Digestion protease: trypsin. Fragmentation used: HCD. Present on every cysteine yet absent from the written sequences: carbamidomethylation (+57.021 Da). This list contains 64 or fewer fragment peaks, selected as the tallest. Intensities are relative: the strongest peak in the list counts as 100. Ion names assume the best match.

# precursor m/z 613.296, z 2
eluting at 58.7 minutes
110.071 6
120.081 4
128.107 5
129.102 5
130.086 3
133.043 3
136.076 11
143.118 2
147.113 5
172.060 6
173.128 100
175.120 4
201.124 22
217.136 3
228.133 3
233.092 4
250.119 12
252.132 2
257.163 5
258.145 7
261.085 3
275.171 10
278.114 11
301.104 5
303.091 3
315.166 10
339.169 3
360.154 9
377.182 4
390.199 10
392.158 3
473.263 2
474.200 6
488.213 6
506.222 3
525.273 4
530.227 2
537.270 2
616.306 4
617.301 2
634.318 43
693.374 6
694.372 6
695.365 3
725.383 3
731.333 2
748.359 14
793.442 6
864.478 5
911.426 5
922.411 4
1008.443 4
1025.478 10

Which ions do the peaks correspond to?
  147.113 y1 +K
  275.171 y2 +Q
  390.199 y3 +D
  537.270 y4 +F
  634.318 y5 +P
  748.359 y6 +N
  911.426 y7 +Y
  1025.478 y8 +N
  201.124 b2 +SI
  315.166 b3 +N
  129.102 y1-H2O
  130.086 y1-NH3
  257.163 y2-H2O
  258.145 y2-NH3
  616.306 y5-H2O
  731.333 y6-NH3
  1008.443 y8-NH3
  173.128 a2
  228.133 int. IN
  250.119 int. NY-CO
  278.114 int. NY
  360.154 int. PFD
  392.158 int. NYN
  474.200 int. NPFD
  488.213 int. PFDQ
  120.081 imm F
  136.076 imm Y

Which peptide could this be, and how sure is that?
{"SINYNPFDQK": 0.99}

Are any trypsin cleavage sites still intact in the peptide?
None present.